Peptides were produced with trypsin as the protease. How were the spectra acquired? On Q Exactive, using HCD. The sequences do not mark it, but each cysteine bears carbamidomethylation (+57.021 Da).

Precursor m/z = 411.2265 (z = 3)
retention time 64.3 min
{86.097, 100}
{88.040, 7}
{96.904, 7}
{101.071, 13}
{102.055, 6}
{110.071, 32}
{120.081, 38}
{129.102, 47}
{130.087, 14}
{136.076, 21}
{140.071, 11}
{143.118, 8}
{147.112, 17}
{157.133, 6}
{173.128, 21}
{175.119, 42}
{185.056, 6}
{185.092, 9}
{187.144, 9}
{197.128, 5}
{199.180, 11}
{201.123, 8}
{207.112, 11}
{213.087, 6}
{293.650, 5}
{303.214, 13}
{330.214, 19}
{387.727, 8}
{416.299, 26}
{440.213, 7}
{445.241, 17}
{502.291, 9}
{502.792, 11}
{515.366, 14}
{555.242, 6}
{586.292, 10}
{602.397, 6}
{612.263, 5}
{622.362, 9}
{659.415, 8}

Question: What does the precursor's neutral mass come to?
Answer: 1230.658 Da, found by subtracting 1.00728 from the m/z and multiplying the difference by 3.

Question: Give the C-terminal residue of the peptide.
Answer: R, that is, arginine.

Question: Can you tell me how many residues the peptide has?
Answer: It has 11 residues.

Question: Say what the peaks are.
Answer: y1 175.119, y2 303.214, y3 416.299, y4 515.366, y5 602.397, y6 659.415, y6 2+ 330.214, y7 2+ 387.727, y8 2+ 445.241, b2-NH3 213.087, b4-H2O 440.213, b5-H2O 555.242, b6-H2O 612.263, a1 101.071, immonium L/I 86.097, immonium D 88.040

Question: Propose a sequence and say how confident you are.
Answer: QTLDDGSVLKR
Probability correct: 0.99

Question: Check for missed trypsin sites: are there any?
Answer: The sequence shows 1: after K10.

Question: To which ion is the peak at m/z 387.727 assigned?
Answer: You are looking at y7 2+ at m/z 387.727, which corresponds to the last 7 residues (DGSVLKR), charge 2+.

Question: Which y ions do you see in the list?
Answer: y1, y2, y3, y4, y5, y6, y7 and y8.